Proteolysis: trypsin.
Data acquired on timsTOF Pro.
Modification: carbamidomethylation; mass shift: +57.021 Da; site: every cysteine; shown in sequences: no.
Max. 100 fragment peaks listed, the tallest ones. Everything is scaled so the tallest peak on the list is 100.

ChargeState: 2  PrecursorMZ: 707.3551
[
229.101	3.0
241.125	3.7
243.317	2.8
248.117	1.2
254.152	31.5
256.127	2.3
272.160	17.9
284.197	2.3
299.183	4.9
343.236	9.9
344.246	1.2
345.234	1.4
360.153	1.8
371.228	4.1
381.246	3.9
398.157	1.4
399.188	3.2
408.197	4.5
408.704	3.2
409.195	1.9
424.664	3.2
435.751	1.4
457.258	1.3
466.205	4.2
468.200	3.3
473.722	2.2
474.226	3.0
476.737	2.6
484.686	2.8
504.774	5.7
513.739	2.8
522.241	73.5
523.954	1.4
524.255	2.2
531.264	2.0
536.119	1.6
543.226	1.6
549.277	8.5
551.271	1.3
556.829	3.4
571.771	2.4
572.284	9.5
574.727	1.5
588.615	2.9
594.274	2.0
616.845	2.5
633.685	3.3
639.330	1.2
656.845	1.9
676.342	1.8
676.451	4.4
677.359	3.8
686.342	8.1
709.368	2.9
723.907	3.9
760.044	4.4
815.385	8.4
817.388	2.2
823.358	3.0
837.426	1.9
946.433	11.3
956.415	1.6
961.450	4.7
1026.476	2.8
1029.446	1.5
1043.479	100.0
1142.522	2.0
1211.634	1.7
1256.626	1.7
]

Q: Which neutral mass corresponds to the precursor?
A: 1412.696 Da; that is (m/z − 1.00728) times 2.

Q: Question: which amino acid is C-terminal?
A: R = arginine.

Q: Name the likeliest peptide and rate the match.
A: ASLVPMEHCITR
Match probability: 0.99

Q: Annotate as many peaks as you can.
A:
internal PM: 229.101
b3-H2O: 254.152
b3: 272.160
a4: 343.236
b4: 371.228
y6-H2O++: 399.188
y6++: 408.197
y7++: 473.722
y8++: 522.241
y4-H2O: 531.264
y4: 549.277
y9++: 571.771
y5: 686.342
y6: 815.385
y7: 946.433
y8: 1043.479
y9: 1142.522

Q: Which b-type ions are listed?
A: b3 and b4.